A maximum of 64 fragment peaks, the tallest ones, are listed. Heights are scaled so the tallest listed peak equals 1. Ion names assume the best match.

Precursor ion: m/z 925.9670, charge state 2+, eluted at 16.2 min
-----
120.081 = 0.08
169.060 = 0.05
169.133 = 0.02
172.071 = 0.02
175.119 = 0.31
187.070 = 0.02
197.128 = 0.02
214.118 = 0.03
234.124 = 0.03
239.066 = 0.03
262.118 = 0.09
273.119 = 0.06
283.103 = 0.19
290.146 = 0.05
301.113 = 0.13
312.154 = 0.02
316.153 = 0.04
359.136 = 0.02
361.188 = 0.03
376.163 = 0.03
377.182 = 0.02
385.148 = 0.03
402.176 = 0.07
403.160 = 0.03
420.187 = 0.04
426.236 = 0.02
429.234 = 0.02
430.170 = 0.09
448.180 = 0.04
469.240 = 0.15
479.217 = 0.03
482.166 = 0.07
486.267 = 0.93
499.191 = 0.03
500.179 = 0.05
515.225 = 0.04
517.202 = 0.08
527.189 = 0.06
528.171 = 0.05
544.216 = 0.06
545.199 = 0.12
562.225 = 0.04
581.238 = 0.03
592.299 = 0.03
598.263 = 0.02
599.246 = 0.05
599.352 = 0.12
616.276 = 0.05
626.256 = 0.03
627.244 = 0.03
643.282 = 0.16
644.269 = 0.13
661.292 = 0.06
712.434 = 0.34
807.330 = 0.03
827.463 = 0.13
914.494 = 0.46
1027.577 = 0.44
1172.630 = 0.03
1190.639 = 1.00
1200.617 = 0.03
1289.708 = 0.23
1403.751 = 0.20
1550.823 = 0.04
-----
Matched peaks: 175.119: y1 +R, 290.146: y2 +D, 486.267: y4 +PV, 599.352: y5 +I, 712.434: y6 +L, 827.463: y7 +D, 914.494: y8 +S, 1027.577: y9 +L, 1190.639: y10 +Y, 1289.708: y11 +V, 1403.751: y12 +N, 1550.823: y13 +F, 187.070: b2 +EG, 301.113: b3 +N, 448.180: b4 +F, 562.225: b5 +N, 661.292: b6 +V, 469.240: y4-NH3, 1172.630: y10-H2O, 169.060: b2-H2O, 283.103: b3-H2O, 430.170: b4-H2O, 544.216: b5-H2O, 545.199: b5-NH3, 643.282: b6-H2O, 644.269: b6-NH3, 807.330: b7-NH3, 273.119: a3, 420.187: a4, 169.133: PV-CO internal, 172.071: GN internal, 197.128: PV internal, 214.118: NV internal, 234.124: NF-CO internal, 262.118: NF internal, 312.154: PVD internal, 316.153: LSD internal, 361.188: FNV internal, 376.163: NFN internal, 377.182: NVY internal, 429.234: LSDL internal, 479.217: YLSD internal, 120.081: immonium F
Suggested sequence: EGNFNVYLSDLIPVDR, 0.99
Chemical formula: C83H127N21O27
Theoretical neutral mass: 1849.9210 Da
Mass error: -0.9 ppm
Share of listed intensity explained: 88%
Bond coverage: 13 of 15
Observed mass: 1849.919 Da

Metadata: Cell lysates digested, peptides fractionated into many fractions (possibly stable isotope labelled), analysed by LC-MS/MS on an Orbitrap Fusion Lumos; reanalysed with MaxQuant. The sample: material: cells. Digest: trypsin. Tandem mass spectra were obtained on Orbitrap Fusion Lumos.